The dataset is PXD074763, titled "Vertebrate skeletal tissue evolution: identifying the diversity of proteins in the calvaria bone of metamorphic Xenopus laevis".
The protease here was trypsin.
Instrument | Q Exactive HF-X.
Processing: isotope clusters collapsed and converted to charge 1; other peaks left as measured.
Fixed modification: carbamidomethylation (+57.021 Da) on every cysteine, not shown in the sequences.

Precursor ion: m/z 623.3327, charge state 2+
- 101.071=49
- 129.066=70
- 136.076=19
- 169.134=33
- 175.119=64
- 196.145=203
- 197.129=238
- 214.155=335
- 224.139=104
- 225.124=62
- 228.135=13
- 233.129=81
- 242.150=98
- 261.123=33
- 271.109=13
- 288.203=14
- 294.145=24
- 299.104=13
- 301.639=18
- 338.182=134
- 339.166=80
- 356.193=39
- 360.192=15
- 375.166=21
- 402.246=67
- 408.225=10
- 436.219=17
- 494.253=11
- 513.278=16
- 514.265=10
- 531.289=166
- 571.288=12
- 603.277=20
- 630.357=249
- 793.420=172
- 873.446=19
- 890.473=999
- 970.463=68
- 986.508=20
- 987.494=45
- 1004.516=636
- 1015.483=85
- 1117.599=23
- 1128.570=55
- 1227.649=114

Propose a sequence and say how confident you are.
1. QINPYVENIR, probability 0.99

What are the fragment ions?
* 890.473 = y7
* 1004.516 = y8
* 214.155 = a2
* 630.357 = y5
* 793.420 = y6
* 531.289 = y4
* 338.182 = b3-H2O
* 224.139 = b2-H2O
* 242.150 = b2
* 233.129 = internal-PY-CO
* 339.166 = b3-NH3
* 402.246 = y3
* 175.119 = y1
* 225.124 = b2-NH3
* 101.071 = a1
* 987.494 = y8-NH3
* 356.193 = b3
* 261.123 = internal-PY
* 1117.599 = y9
* 375.166 = internal-NPY
* 603.277 = internal-PYVEN
* 986.508 = y8-H2O
* 873.446 = y7-NH3
* 136.076 = immonium Y
* 436.219 = b4-NH3
* 513.278 = y4-H2O
* 360.192 = internal-PYV
* 288.203 = y2
* 228.135 = internal-IN
* 494.253 = y8-NH3^2
* 514.265 = y4-NH3

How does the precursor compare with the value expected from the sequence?
The m/z calculates to 623.3329, so the error is -0.4 ppm.

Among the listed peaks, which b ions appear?
b2 and b3.

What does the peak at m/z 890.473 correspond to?
m/z 890.473 = y7; the last 7 residues (PYVENIR), charge 1+.

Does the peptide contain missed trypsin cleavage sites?
No site was missed.